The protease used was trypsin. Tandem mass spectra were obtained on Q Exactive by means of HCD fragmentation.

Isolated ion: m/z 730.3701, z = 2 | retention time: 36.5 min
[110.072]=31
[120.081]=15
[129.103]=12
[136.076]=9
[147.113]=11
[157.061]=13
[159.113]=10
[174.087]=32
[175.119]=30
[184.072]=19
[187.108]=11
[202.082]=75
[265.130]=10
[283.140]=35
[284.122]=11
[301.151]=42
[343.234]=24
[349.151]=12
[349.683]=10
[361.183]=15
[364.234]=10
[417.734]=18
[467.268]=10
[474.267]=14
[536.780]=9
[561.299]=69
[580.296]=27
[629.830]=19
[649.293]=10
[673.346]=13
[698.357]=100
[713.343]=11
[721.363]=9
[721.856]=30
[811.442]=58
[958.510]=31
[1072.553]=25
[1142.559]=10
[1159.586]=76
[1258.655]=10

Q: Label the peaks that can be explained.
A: [(175.119, "y1 +R"), (361.183, "y2 +E(cam)"), (474.267, "y3 +L"), (561.299, "y4 +S"), (698.357, "y5 +H"), (811.442, "y6 +L"), (958.510, "y7 +F"), (1072.553, "y8 +N"), (536.780, "y8++"), (1159.586, "y9 +S"), (580.296, "y9++"), (1258.655, "y10 +V"), (629.830, "y10++"), (673.346, "y11++ +S"), (202.082, "b2 +NS"), (301.151, "b3 +V"), (649.293, "b6 +SNF"), (1142.559, "y9-NH3"), (184.072, "b2-H2O"), (283.140, "b3-H2O"), (284.122, "b3-NH3"), (174.087, "a2"), (721.363, "precursor-H2O++"), (721.856, "precursor-NH3++"), (159.113, "internal-SV-CO"), (187.108, "internal-SV"), (349.151, "internal-SNF"), (110.072, "Imm-H"), (120.081, "Imm-F")]

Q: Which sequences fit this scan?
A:
1) NSVSNFLHSLE(cam)R [0.90]

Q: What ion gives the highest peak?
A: The m/z 698.357 peak is y5, meaning the last 5 residues (HSLER), charge 1+.

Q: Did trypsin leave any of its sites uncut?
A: Zero.

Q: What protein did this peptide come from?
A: Acetyl-CoA carboxylase 1 (ACACA, Q13085), residues 646 to 657.